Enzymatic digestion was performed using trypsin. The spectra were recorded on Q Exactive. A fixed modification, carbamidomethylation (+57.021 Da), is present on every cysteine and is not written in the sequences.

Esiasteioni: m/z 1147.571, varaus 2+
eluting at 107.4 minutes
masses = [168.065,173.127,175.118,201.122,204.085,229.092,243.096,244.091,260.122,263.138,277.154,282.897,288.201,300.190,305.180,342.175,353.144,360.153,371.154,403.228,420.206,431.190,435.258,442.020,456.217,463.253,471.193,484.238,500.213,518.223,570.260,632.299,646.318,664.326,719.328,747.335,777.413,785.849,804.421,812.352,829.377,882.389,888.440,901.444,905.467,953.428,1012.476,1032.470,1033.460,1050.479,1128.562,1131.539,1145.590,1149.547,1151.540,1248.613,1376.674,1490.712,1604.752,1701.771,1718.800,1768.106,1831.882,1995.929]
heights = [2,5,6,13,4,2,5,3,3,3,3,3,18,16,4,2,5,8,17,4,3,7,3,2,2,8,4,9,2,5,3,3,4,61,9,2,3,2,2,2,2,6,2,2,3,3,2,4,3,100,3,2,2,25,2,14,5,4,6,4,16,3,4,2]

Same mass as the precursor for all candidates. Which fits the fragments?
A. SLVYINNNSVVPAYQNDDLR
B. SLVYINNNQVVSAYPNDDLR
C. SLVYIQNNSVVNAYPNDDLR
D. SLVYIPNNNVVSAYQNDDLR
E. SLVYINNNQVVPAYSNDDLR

The answer is E. b and y ions matched in the spectrum: 13 for A, 17 for B, 9 for C, 9 for D and 20 for E.

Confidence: near certain
Peak annotations:
175.118,y1+
288.201,y2+
403.228,y3+
632.299,y5+
719.328,y6+
882.389,y7+
953.428,y8+
1050.479,y9+
1149.547,y10+
1248.613,y11+
1376.674,y12+
1490.712,y13+
1604.752,y14+
1718.800,y15+
1831.882,y16+
201.122,b2+
300.190,b3+
463.253,b4+
804.421,b7+
1145.590,b10+
1032.470,y9-H2O+
1033.460,y9-NH3+
1131.539,y10-H2O+
1701.771,y15-NH3+
901.444,b8-NH3+
1128.562,b10-NH3+
173.127,a2+
435.258,a4+
229.092,int. NN
263.138,int. VY
277.154,int. YI
342.175,int. INN
456.217,int. INNN
471.193,int. NNNQ